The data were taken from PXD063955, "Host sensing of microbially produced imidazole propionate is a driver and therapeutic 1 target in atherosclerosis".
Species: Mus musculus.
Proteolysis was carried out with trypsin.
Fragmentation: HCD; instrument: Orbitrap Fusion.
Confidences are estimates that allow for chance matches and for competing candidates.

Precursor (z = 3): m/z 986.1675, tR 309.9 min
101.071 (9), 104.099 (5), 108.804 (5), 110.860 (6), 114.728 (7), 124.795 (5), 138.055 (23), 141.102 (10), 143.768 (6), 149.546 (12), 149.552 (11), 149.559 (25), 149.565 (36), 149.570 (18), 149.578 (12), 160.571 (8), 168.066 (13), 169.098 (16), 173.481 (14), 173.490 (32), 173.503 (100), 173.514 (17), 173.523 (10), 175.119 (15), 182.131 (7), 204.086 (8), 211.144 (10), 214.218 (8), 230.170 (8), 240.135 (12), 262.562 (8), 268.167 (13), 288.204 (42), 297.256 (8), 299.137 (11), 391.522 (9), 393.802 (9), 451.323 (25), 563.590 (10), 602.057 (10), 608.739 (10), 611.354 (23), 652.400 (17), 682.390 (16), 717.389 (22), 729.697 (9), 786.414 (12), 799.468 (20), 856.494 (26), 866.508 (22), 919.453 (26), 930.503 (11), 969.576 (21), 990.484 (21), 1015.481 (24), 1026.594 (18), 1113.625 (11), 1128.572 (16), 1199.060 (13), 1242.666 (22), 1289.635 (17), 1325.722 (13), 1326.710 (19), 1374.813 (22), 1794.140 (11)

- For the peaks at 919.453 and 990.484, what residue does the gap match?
  Measured gap 71.031 versus residue mass 71.037: a match to alanine (A).

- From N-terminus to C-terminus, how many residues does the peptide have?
  27 residues.

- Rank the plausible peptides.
  - (tmtpro)-FSLFGLGSEPAAGEAEVASDGGTVDLR (confident)

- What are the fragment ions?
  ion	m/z
y(2)	288.204
y(9)	919.453
b(5)	856.494
y(7)	717.389
b(9)	1242.666
y(10)	990.484
b(6)	969.576
b(4)	799.468
b(7)	1026.594
b(3)	652.400
y(13)	1289.635
y(1)	175.119
internal PAA	240.135
b(8)	1113.625

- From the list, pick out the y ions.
  y1, y2, y7, y9, y10 and y13.